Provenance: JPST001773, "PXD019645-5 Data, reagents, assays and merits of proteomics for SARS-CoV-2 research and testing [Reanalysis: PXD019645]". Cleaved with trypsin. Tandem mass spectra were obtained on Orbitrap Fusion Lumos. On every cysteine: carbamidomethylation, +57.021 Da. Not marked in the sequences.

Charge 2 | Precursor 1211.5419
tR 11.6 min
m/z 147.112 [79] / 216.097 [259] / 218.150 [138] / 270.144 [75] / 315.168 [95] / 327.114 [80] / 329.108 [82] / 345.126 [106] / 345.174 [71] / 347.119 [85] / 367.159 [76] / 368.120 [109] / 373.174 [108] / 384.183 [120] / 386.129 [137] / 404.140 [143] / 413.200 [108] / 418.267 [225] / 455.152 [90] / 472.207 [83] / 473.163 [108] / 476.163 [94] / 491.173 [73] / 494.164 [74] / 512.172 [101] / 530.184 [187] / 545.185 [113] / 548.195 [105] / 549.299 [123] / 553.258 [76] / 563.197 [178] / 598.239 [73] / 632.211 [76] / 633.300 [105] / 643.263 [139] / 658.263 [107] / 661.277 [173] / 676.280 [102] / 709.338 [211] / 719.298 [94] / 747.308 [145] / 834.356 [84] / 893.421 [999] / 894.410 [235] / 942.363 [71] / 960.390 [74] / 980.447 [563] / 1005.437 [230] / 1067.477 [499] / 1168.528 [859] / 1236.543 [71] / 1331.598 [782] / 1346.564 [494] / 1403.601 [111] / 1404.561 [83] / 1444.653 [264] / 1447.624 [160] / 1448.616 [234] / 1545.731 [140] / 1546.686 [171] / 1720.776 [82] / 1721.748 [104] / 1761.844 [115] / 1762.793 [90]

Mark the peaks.
147.112 y1, 218.150 y2, 418.267 y4, 549.299 y5, 709.338 y6, 893.421 y8, 980.447 y9, 1067.477 y10, 1168.528 y11, 1331.598 y12, 1444.653 y13, 1545.731 y14, 404.140 b5, 491.173 b6, 548.195 b7, 661.277 b8, 386.129 b5-H2O, 473.163 b6-H2O, 530.184 b7-H2O, 643.263 b8-H2O, 960.390 b11-H2O, 1236.543 b13-H2O, 347.119 internal-GSSD, 373.174 internal-DSGI, 476.163 internal-PSCM, 563.197 internal-PSCMS, 676.280 internal-PSCMSL

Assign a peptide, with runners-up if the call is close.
{"GGSSDSGIDTTLYTSSPSCMSLAK": "99%"}

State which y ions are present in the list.
y1, y2, y4, y5, y6, y8, y9, y10, y11, y12, y13 and y14.

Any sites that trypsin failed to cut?
Zero missed sites.